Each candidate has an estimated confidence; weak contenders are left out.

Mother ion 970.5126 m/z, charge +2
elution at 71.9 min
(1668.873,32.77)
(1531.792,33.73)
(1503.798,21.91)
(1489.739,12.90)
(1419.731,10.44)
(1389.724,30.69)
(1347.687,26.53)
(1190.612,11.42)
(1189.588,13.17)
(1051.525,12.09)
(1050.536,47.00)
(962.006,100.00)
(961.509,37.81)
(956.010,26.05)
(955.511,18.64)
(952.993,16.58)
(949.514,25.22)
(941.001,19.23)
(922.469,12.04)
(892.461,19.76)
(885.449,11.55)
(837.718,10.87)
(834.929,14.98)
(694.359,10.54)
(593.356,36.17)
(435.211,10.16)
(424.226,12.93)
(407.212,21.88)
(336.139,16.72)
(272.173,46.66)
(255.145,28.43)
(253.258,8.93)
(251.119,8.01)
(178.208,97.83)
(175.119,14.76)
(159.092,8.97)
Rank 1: FMGVVSLRSPSGEALHPR
Posterior probability: 0.90
Not ruled out: -
Chemical formula: C85H138N26O24S; Calculated monoisotopic mass: 1939.0098 Da; Precursor error: +0.4 ppm; Cleavage: one end was not made by the enzyme; Residues the ladder does not order: F1-G3, V5-R8, S9-E13, A14-L15
Fragment assignments:
p-NH3++ 962.006
y10 1050.536
y2 272.173
p-H2O++ 961.509
y5 593.356
b15 1531.792
b16 1668.873
y13-NH3 1389.724
y2-NH3 255.145
b13 1347.687
a15 1503.798
a4 407.212
b3 336.139
b16++ 834.929
y1 175.119
y11-NH3 1189.588
b4 435.211
a2 251.119

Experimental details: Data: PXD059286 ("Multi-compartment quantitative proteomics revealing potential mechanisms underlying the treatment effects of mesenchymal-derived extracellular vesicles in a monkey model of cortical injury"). In terms of species, the sample is from Macaca mulatta. Recorded for this sample: material: depleted plasma; health: cortical injury of primary motor cortex; time: 14 days after injury (before second infusion). Digested with trypsin. The measurements used Orbitrap Fusion Lumos as the mass spectrometer and HCD for fragmentation.